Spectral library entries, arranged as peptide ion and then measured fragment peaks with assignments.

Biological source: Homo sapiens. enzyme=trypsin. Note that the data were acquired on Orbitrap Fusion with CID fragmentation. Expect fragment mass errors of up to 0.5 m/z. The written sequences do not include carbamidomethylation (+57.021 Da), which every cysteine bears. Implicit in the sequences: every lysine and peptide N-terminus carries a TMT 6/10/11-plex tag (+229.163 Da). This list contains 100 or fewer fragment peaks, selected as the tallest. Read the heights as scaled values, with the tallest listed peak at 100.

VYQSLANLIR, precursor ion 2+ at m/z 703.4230
230.23 26
301.27 16 a1
329.25 38 b1
376.29 23
401.63 16
446.43 8
448.46 8
489.41 14
492.34 25 b2
504.87 14
506.42 8
536.26 8
551.26 9
554.88 11
559.96 39
581.54 9
586.44 18 y5
590.62 17
592.57 12
607.87 8
620.38 25 b3
630.21 12
640.26 8
641.88 14
643.37 23
646.49 8
649.43 14
657.47 12
659.60 9
660.73 11
663.46 18
664.38 10
667.29 13
668.45 15
669.58 15
671.40 23
672.47 9
673.07 8
673.77 11
675.33 14
676.01 8
676.80 20
677.73 10
678.64 19
679.57 12
680.32 10
681.19 9
682.60 81
685.69 59
687.26 16
688.30 36
689.29 33
690.68 13
691.47 33
692.41 21
693.07 18
694.76 67 precursor-18^2+
707.29 10 b4
714.65 15
718.31 11
724.45 8
746.27 8
751.06 8
760.53 9
762.49 8
764.06 15
765.18 13
782.23 17
783.46 8
786.44 23 y7
790.29 9
792.48 9
797.83 10
802.38 11 b5-18
812.70 14
817.34 8
820.52 31 b5
824.04 14
825.50 14
850.60 16
866.76 9
885.31 8
891.28 23
897.49 9
914.52 34 y8
974.68 11
975.35 11
1005.39 26 b7
1077.38 100 y9
1078.75 22
1118.39 29
1119.40 8
1176.36 16
1231.46 22
1232.44 9
1247.41 17
1248.47 39
1249.45 30
1250.40 18
1251.45 22
Chance of being right: 99%